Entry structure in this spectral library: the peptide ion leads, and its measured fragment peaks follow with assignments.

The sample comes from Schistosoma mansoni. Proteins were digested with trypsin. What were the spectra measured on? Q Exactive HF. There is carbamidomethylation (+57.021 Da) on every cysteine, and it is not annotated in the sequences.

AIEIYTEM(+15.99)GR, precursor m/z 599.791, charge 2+
• 84.044(6) immonium E-H2O
• 84.081(5)
• 86.097(74) immonium L/I
• 88.964(3)
• 98.060(2)
• 99.737(3)
• 101.071(3)
• 102.055(8) immonium E
• 106.864(2)
• 110.071(9)
• 112.595(2)
• 116.071(2)
• 120.081(31)
• 127.086(2)
• 129.065(2)
• 129.102(8)
• 130.086(3)
• 132.080(4)
• 136.076(33) immonium Y
• 143.117(3)
• 147.112(4)
• 155.081(4)
• 157.134(97) a2
• 170.554(2)
• 171.112(2)
• 175.119(15) y1
• 177.102(36)
• 183.149(2)
• 185.128(66) b2
• 188.107(2)
• 192.734(2)
• 197.128(8)
• 198.162(1)
• 199.147(12)
• 204.136(2)
• 209.103(5)
• 215.139(21) internal-IE-CO
• 233.128(36)
• 233.164(10)
• 243.133(8) internal-IE
• 257.138(2)
• 260.139(8)
• 261.123(18)
• 262.139(2)
• 278.149(4)
• 306.144(2)
• 314.170(41) b3
• 331.833(2)
• 373.171(3)
• 379.176(5) y3
• 389.213(3)
• 406.467(2)
• 444.220(5) y4-CH4SO
• 474.205(4)
• 485.283(3)
• 486.236(2)
• 490.262(5)
• 492.404(2)
• 508.218(14) y4
• 511.247(3)
• 519.789(3)
• 544.217(3)
• 544.263(3)
• 545.268(34) y5-CH4SO
• 573.734(3)
• 602.288(20)
• 609.264(28) y5
• 614.288(4)
• 675.500(3)
• 690.324(3)
• 708.330(100) y6-CH4SO
• 738.376(4)
• 765.360(4)
• 772.328(81) y6
• 795.400(9)
• 821.414(55) y7-CH4SO
• 823.376(5)
• 870.407(7)
• 875.432(4)
• 885.411(26) y7
• 892.450(53)
• 932.447(6)
• 937.418(16)
• 950.457(82) y8-CH4SO
• 1014.448(28) y8
Reliability: 99%

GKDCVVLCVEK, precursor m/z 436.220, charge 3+
• 99.739(4)
• 102.055(4) immonium E
• 104.053(4)
• 110.071(18)
• 112.596(4)
• 120.080(14)
• 129.065(10)
• 129.102(47) y1-H2O
• 130.086(31) y1-NH3
• 131.117(10)
• 133.043(6) immonium C(cam)
• 136.076(43)
• 141.102(4)
• 143.118(14)
• 147.112(36) y1
• 155.117(3)
• 157.097(2)
• 169.060(12)
• 173.128(7)
• 175.118(25)
• 183.113(2)
• 183.149(13)
• 185.164(6)
• 186.087(10)
• 186.123(6) b2
• 187.086(1)
• 187.144(5)
• 195.088(7)
• 196.764(3)
• 197.128(5)
• 198.426(20)
• 200.139(9)
• 201.123(4)
• 207.112(7)
• 211.144(7)
• 215.084(4)
• 221.126(7)
• 223.143(2)
• 230.150(3)
• 232.110(27)
• 238.223(2)
• 240.133(9)
• 258.144(23) y2-H2O
• 260.106(14)
• 266.630(19)
• 274.121(36)
• 276.064(16)
• 276.154(19) y2
• 282.181(16)
• 283.141(6) b3-H2O
• 284.087(4)
• 284.124(10) b3-NH3
• 288.251(3)
• 293.652(3)
• 301.150(10) b3
• 303.388(4)
• 310.177(3)
• 318.176(4)
• 326.409(3)
• 339.237(3)
• 357.248(35)
• 373.190(14) internal-VLC
• 375.132(15) internal-DCV
• 375.222(30) y3
• 389.148(7) internal-CVE
• 403.471(3)
• 432.154(4)
• 461.181(36) b4
• 474.301(3)
• 507.011(3)
• 507.060(3)
• 532.255(18) a5
• 535.252(65) y4
• 560.249(30) b5
• 608.315(5)
• 614.327(5)
• 633.551(4)
• 634.373(4)
• 643.290(13)
• 646.350(7)
• 648.336(100) y5
• 659.319(12) b6
• 686.410(21)
• 696.186(4)
• 724.943(4)
• 734.504(4)
• 747.404(19) y6
• 768.361(5)
• 820.382(5)
• 875.516(5)
• 1001.539(4)
• 1025.129(5)
Reliability: 99%

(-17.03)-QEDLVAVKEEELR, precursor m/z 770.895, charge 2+
• 120.080(1)
• 129.102(8)
• 138.055(2)
• 143.118(2) internal-VA-CO
• 171.113(1) internal-VA
• 175.118(7) y1
• 201.123(2) internal-DL-CO
• 202.107(2)
• 229.117(1) internal-DL
• 241.082(2) b2
• 251.103(3)
• 279.097(3)
• 288.202(11) y2
• 356.107(10) b3
• 392.183(1)
• 401.344(2)
• 401.418(1)
• 417.246(2) y3
• 441.197(27) a4
• 469.192(29) b4
• 509.199(2)
• 513.203(1)
• 522.254(2)
• 540.268(5) a5
• 546.288(7) y4
• 568.260(22) b5
• 614.241(12)
• 615.984(1)
• 639.297(7) b6
• 657.321(1) y5-H2O
• 675.329(16) y5
• 710.312(7)
• 734.323(2)
• 752.334(7)
• 803.424(47) y6
• 902.493(37) y7
• 955.512(2) y8-H2O
• 956.501(4) y8-NH3
• 973.529(100) y8
• 1072.595(23) y9
• 1074.715(2)
• 1307.320(2)
Reliability: 99%